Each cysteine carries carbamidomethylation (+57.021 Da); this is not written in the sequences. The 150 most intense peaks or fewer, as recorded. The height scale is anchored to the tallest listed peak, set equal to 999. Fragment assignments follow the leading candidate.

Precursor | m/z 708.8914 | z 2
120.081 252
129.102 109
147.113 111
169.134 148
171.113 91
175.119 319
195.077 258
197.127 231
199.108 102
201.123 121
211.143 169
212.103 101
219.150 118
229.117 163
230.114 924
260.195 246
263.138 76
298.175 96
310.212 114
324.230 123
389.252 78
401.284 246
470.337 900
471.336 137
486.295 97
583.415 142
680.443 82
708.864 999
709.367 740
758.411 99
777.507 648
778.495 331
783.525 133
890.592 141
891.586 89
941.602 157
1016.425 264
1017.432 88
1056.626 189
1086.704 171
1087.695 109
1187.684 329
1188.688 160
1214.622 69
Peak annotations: 147.11 [y1 +K], 260.20 [y2 +L], 470.34 [y4 +PI], 583.42 [y5 +L], 783.53 [y7 +SL], 941.60 [y9 +GT], 1056.63 [y10 +D], 1187.68 [y11 +M], 230.11 [b2 +TQ], 129.10 [y1-18], 212.10 [b2-18], 201.12 [internal SL], 211.14 [internal LP], 324.23 [internal LLP], 471.34 [y4 iso1], 1188.69 [y11 iso1]
First choice: TQMDGTSLLPILK (99%)
Calculated monoisotopic mass: 1415.7694 Da | Mass error: -0.8 ppm | Intensity explained: 39% | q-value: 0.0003 | Source protein: N-acetylglucosamine-6-sulfatase (Gns, Q32KJ5) | Protein positions: 381-393 | Stretches of unproven order: T1-Q2, G5-T6, S7-L8, P10-I11

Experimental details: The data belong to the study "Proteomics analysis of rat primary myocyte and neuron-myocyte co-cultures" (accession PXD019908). Sample organism: Rattus norvegicus. Conditions of this sample: material: neonatal cardiomyocyte and sympathetic neuron co-culture cells; treatment: co-culture with sympathetic stellate neurons. Proteolytic enzyme: trypsin. The mass spectrometer was Q Exactive.